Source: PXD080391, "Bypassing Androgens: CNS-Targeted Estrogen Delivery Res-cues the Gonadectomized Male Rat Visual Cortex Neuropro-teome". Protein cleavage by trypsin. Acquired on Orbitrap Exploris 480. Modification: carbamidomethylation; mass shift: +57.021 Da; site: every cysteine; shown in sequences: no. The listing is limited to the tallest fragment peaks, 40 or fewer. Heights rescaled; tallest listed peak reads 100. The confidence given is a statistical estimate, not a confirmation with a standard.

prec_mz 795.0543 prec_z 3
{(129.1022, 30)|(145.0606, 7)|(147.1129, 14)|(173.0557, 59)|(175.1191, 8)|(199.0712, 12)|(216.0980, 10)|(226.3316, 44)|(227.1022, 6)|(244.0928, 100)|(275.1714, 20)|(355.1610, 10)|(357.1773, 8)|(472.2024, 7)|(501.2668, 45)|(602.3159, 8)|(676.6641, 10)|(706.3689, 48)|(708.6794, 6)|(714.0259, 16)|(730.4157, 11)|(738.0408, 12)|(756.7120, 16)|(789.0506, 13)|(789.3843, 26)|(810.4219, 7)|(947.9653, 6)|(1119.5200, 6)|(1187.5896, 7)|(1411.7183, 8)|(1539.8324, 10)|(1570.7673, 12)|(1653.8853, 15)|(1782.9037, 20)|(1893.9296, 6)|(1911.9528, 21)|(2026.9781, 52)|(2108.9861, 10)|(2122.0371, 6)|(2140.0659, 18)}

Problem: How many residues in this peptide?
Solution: 21 amino acid residues.

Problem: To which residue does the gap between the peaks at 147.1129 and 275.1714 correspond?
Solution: The match is glutamine (Q): gap 128.0585, residue mass 128.0586.

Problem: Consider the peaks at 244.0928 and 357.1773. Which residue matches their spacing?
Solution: The residue mass of leucine or isoleucine (L/I) is 113.0841, which matches the gap of 113.0845.

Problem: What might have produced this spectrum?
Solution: DGALDEENKPGRQQDKTPEQK
P(correct): 99%
Also possible: nothing close

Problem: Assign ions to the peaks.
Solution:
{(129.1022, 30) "y1-H2O"|(145.0606, 7) "a2"|(147.1129, 14) "y1"|(173.0557, 59) "b2"|(175.1191, 8) "unassigned"|(199.0712, 12) "unassigned"|(216.0980, 10) "a3"|(226.3316, 44) "unassigned"|(227.1022, 6) "PE internal"|(244.0928, 100) "b3"|(275.1714, 20) "y2"|(355.1610, 10) "PEQ internal"|(357.1773, 8) "b4"|(472.2024, 7) "b5"|(501.2668, 45) "y4"|(602.3159, 8) "y5"|(676.6641, 10) "unassigned"|(706.3689, 48) "y12++"|(708.6794, 6) "unassigned"|(714.0259, 16) "y18+++"|(730.4157, 11) "y6"|(738.0408, 12) "unassigned"|(756.7120, 16) "y20+++"|(789.0506, 13) "precursor-H2O+++"|(789.3843, 26) "precursor-NH3+++"|(810.4219, 7) "unassigned"|(947.9653, 6) "y16-NH3++"|(1119.5200, 6) "unassigned"|(1187.5896, 7) "unassigned"|(1411.7183, 8) "y12"|(1539.8324, 10) "y13"|(1570.7673, 12) "unassigned"|(1653.8853, 15) "unassigned"|(1782.9037, 20) "y15"|(1893.9296, 6) "y16-H2O"|(1911.9528, 21) "y16"|(2026.9781, 52) "y17"|(2108.9861, 10) "b19"|(2122.0371, 6) "y18-H2O"|(2140.0659, 18) "y18"}